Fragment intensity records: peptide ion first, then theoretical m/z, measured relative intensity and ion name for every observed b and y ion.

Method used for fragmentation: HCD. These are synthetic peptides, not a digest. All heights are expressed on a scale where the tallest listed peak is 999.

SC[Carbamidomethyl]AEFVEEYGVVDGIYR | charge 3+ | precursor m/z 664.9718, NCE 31
175.119 463 y1
248.070 187 b2
319.107 105 b3
338.182 131 y2
361.695 31 y6++
448.150 107 b4
451.266 63 y3
508.288 866 y4
521.272 29 y9++
595.218 130 b5
623.315 776 y5
694.286 211 b6
722.383 999 y6
821.452 204 y7
823.329 171 b7
878.473 771 y8
952.372 245 b8
1041.536 311 y9
1170.579 29 y10
1172.456 89 b10
1299.622 60 y11
1485.620 11 b13

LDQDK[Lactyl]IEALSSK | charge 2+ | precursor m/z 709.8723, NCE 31
147.113 999 y1
229.118 290 b2
234.145 348 y2
321.177 539 y3
357.177 167 b3
434.261 192 y4
457.727 81 b7++
474.274 59 y8++
493.245 52 b8++
505.298 692 y5
549.787 21 b9++
634.341 830 y6
653.330 162 y11++
672.320 198 b5
747.425 743 y7
914.447 122 b7
947.541 293 y8
985.484 64 b8
1062.568 229 y9
1185.600 78 b10
1190.626 322 y10
1305.653 213 y11

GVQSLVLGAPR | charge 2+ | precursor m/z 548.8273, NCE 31
157.097 415 b2
175.119 289 y1
257.161 28 y5++
272.172 312 y2
285.156 212 b3
306.695 9 y6++
343.209 156 y3
372.188 92 b4
400.230 830 y4
406.753 9 y8++
470.782 7 y9++
485.272 117 b5
513.314 847 y5
520.317 5 y10++
584.340 35 b6
612.383 999 y6
697.424 25 b7
725.467 363 y7
812.499 573 y8
825.483 10 b9
922.536 17 b10
940.557 228 y9

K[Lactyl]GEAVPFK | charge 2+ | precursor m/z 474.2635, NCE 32
147.113 371 y1
258.145 239 b2
279.150 3 b5++
294.181 178 y2
327.676 7 b6++
387.187 251 b3
391.234 999 y3
401.211 2 b7++
458.225 227 b4
490.302 93 y4
557.293 159 b5
561.340 92 y5
654.346 19 b6
690.382 143 y6
747.404 397 y7
801.414 27 b7

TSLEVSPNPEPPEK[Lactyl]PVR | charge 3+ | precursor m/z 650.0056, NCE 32
175.119 217 y1
189.087 35 b2
274.187 12 y2
302.171 53 b3
399.229 299 y6++
431.214 175 b4
447.756 520 y7++
512.277 27 y8++
530.282 123 b5
571.356 116 y4
617.314 37 b6
617.825 11 y10++
700.399 71 y5
709.867 54 y12++
714.367 37 b7
797.452 170 y6
828.410 148 b8
894.504 999 y7
1023.547 18 y8
1120.600 30 y9

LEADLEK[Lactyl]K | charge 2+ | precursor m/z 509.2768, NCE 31
147.113 86 y1
243.134 694 b2
295.181 5 y4++
314.171 49 b3
347.229 429 y2
352.695 12 y5++
429.198 95 b4
452.735 2 y7++
476.271 123 y3
542.282 5 b5
589.356 255 y4
671.325 3 b6
704.383 257 y5
775.420 999 y6
871.441 4 b7
904.462 298 y7

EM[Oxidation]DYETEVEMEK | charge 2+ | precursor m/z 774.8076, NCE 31
147.113 999 y1
276.155 273 y2
277.085 123 b2
392.112 140 b3
407.196 445 y3
433.202 8 y7++
536.238 581 y4
555.176 98 b4
635.307 332 y5
710.286 127 y11++
764.349 85 y6
865.397 723 y7
914.308 9 b7
994.440 519 y8
1157.503 206 y9
1272.530 376 y10

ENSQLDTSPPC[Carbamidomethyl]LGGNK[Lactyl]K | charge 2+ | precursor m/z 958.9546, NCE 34
147.113 989 y1
244.093 593 b2
331.125 427 b3
347.229 999 y2
575.315 813 y5
688.399 332 y6

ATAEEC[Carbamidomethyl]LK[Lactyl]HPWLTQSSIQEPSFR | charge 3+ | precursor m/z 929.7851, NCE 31
173.092 593 b2
175.119 580 y1
244.129 389 b3
373.172 175 b4
382.190 198 y6++
502.214 318 b5
506.272 953 y4
605.282 82 b10++
635.315 180 y5
763.373 999 y6
876.457 380 y7
963.489 181 y8
1007.013 123 y16++
1050.521 446 y9
1077.020 55 b18++
1141.542 214 b19++
1178.580 408 y10
1279.628 521 y11
1308.132 521 y21++
1392.712 176 y12
1675.844 69 y14

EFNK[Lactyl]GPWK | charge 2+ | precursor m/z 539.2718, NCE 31
147.113 706 y1
277.118 47 b2
333.192 218 y2
391.161 61 b3
401.216 58 y6++
430.245 326 y3
466.219 59 b7++
474.751 57 y7++
487.266 999 y4
591.277 18 b4
648.299 32 b5
687.382 384 y5
801.425 500 y6
948.494 67 y7

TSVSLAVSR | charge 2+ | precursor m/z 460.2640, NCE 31
175.119 999 y1
189.087 167 b2
262.151 50 y2
361.219 88 y3
375.187 48 b4
432.257 331 y4
488.271 11 b5
545.341 165 y5
559.309 148 b6
632.373 592 y6
658.377 133 b7
731.441 92 y7
818.473 95 y8

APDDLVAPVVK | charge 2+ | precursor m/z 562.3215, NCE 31
147.113 582 y1
169.097 448 b2
246.181 397 y2
284.124 423 b3
345.250 61 y3
399.151 361 b4
442.302 976 y4
478.277 18 y9++
512.235 273 b5
513.340 779 y5
526.803 999 y10++
611.304 236 b6
612.408 918 y6
682.341 204 b7
725.492 324 y7
840.519 479 y8
878.462 83 b9
955.546 824 y9
977.530 39 b10
1052.599 56 y10